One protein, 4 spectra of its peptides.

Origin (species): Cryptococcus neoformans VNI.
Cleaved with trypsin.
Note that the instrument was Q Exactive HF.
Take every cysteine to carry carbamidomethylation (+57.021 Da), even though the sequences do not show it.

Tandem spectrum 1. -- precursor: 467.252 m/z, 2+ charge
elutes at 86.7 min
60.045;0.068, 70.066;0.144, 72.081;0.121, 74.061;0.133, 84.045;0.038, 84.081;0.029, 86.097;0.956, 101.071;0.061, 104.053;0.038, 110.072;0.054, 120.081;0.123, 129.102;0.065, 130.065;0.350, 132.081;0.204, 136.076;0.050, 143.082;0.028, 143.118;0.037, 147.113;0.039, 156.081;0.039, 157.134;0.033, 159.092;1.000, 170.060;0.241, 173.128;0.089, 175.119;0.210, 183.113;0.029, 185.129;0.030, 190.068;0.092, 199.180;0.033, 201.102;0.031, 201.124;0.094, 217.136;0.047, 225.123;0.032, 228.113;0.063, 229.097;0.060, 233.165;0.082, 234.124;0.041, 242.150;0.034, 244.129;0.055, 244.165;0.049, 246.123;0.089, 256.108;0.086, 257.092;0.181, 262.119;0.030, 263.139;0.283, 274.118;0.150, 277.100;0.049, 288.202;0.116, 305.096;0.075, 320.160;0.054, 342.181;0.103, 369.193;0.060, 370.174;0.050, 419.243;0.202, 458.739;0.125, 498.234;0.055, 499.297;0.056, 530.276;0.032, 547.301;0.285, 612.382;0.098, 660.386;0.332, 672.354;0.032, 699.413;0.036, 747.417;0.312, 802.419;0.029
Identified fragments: 175.12: y1; 288.20: y2; 419.24: y3; 547.30: y4; 660.39: y5; 747.42: y6; 274.12: b2; 530.28: y4-NH3; 256.11: b2-H2O; 369.19: b3-H2O; 498.23: b4-NH3; 246.12: a2; 458.74: prec-NH3^2+; 173.13: internal-SL-CO; 183.11: internal-SL-H2O; 201.12: internal-SL; 242.15: internal-LQ; 60.05: imm(S); 84.05: imm(Q-NH3); 86.10: imm(L/I); 101.07: imm(Q); 104.05: imm(M); 159.09: imm(W)
Leading candidate: WSLQMLR
Estimated confidence: 99%
Also possible: none close

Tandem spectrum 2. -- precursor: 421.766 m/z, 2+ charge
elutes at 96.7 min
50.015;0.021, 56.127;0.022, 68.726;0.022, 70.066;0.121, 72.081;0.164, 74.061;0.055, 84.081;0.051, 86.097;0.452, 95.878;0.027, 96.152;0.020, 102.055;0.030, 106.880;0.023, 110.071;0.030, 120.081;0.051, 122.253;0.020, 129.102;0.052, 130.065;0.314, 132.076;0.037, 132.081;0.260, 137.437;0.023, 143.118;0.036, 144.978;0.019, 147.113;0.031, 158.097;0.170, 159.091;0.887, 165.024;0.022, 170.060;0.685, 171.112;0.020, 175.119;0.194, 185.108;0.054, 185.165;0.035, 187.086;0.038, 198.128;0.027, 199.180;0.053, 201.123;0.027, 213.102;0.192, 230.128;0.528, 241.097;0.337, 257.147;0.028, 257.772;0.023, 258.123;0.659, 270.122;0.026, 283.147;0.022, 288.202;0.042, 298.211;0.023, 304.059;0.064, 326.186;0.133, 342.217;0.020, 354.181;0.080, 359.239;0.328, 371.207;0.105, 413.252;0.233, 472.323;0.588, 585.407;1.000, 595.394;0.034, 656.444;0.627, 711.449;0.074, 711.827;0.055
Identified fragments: 175.12: y1; 288.20: y2; 359.24: y3; 472.32: y4; 585.41: y5; 656.44: y6; 258.12: b2; 371.21: b3; 342.22: y3-NH3; 230.13: a2; 413.25: prec-NH3^2+; 298.21: internal-ALL; 86.10: imm(L/I); 159.09: imm(W)
Leading candidate: WALLALR
Estimated confidence: 99%
Also possible: none close

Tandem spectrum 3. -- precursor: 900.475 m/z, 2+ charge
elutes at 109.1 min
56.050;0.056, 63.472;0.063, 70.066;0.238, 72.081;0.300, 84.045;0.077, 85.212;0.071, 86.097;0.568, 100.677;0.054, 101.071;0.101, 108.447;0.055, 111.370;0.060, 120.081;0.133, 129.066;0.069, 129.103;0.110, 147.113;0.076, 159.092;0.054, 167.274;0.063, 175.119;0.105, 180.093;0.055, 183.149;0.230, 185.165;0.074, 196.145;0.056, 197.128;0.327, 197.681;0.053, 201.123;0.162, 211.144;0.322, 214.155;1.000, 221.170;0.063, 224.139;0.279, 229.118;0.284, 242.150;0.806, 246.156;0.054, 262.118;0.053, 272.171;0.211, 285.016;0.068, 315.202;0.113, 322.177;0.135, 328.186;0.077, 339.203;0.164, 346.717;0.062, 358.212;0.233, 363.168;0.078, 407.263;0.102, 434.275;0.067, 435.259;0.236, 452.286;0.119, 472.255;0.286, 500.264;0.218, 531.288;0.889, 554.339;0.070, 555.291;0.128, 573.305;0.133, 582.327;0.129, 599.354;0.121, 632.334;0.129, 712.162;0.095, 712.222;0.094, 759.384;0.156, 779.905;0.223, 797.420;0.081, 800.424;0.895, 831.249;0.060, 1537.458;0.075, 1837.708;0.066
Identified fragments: 175.12: y1; 246.16: y2; 531.29: y5; 632.33: y6; 800.42: y8; 779.91: y14^2+; 242.15: b2; 339.20: b3; 452.29: b4; 599.35: b5; 224.14: b2-H2O; 322.18: b3-NH3; 434.28: b4-H2O; 435.26: b4-NH3; 582.33: b5-NH3; 797.42: b7-NH3; 101.07: a1; 214.16: a2; 183.15: internal-LP-CO; 211.14: internal-LP; 262.12: internal-FN; 358.21: internal-PLF; 363.17: internal-FNT; 472.26: internal-PLFN; 573.31: internal-PLFNT; 759.38: internal-PLFNTW; 70.07: imm(P); 84.05: imm(Q-NH3); 86.10: imm(L/I); 120.08: imm(F); 159.09: imm(W)
Leading candidate: QLPLFNTWPATPSTAR
Estimated confidence: 99%
Also possible: none close

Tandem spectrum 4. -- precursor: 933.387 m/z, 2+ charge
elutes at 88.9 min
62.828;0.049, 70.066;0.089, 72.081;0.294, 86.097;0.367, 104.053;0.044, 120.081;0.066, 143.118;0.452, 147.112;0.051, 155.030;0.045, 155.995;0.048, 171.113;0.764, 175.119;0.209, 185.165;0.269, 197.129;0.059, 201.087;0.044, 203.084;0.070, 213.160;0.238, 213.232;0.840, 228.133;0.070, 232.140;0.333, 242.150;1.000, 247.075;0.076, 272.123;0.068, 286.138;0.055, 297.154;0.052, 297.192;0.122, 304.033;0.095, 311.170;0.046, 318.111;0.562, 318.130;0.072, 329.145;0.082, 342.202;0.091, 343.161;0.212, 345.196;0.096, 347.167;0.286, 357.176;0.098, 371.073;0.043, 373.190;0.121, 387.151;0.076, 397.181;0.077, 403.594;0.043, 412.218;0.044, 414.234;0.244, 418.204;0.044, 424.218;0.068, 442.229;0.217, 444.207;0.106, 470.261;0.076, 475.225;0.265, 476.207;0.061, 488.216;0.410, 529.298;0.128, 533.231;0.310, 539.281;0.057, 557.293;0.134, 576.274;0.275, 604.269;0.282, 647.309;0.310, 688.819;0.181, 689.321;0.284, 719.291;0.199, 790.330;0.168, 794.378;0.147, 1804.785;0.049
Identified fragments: 175.12: y1; 232.14: y2; 347.17: y3; 476.21: y4; 533.23: y5; 604.27: y6; 719.29: y7; 790.33: y8; 171.11: b2; 228.13: b3; 343.16: b4; 442.23: b5; 424.22: b5-H2O; 143.12: a2; 414.23: a5; 272.12: internal-GDV; 286.14: internal-LGD; 387.15: internal-GDVD; 72.08: imm(V); 86.10: imm(L/I); 104.05: imm(M)
Leading candidate: GLGDVDCDMLADAGEDGR
Estimated confidence: 99%
Also possible: none close
Probable second peptide in the scan: AVAMDPGNQWFATGAGDR, charge 2, m/z 932.43; its peaks: 242.15: b3; 373.19: b4; 418.20: y4; 475.23: y5; 488.22: b5; 576.27: y6; 647.31: y7; 794.38: y8

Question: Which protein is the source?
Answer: Alpha 1,2-mannosyltransferase (CNAG_00873, J9VP95).

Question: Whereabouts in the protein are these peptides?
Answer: WSLQMLR (270-276), WALLALR (440-446), QLPLFNTWPATPSTAR (510-525), GLGDVDCDMLADAGEDGR (540-557).

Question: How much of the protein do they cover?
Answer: They cover 7% of the protein, 48 of its 686 residues.